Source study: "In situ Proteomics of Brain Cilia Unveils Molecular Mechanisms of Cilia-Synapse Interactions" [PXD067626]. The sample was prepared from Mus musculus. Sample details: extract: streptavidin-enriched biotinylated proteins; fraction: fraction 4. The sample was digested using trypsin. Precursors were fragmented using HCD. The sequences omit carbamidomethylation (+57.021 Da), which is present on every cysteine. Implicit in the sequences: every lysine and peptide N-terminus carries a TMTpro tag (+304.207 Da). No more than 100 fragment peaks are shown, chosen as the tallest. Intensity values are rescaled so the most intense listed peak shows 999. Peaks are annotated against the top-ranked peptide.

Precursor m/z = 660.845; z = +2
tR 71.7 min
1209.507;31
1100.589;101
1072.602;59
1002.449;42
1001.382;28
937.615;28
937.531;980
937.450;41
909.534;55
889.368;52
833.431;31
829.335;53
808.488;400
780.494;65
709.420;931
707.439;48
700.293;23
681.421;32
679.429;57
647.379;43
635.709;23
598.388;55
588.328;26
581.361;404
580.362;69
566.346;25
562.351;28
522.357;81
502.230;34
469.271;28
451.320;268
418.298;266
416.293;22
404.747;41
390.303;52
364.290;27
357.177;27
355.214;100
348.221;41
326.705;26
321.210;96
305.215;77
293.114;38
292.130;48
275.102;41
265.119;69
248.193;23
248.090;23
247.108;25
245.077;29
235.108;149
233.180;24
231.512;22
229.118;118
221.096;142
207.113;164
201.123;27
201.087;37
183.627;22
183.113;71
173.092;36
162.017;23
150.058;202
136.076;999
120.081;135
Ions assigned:
imm. Y 136.08
y1 150.06
internal VE-28 201.12
internal YA-28 207.11
y2 221.10
internal VE 229.12
internal YA 235.11
internal EY-28 265.12
internal EY-18 275.10
internal YQ 292.13
internal EY 293.11
tag ion 305.22
internal QVE 357.18
a1 390.30
b1 418.30
b2 581.36
a3 681.42
b3 709.42
a4 780.49
b4 808.49
a5 909.53
b5 937.53
a6 1072.60
b6 1100.59
Call: LYQVEYAM (prob. 0.99)
Molecular formula: C55[13C]7H94N10[15N]2O17S
Intensity explained: 74%
Cleavages seen: 7 of 7
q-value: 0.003
Protein match: Proteasome subunit alpha type-4 (Psma4, Q9R1P0)
Organism: Mus musculus
Cleavage: one end was not made by the enzyme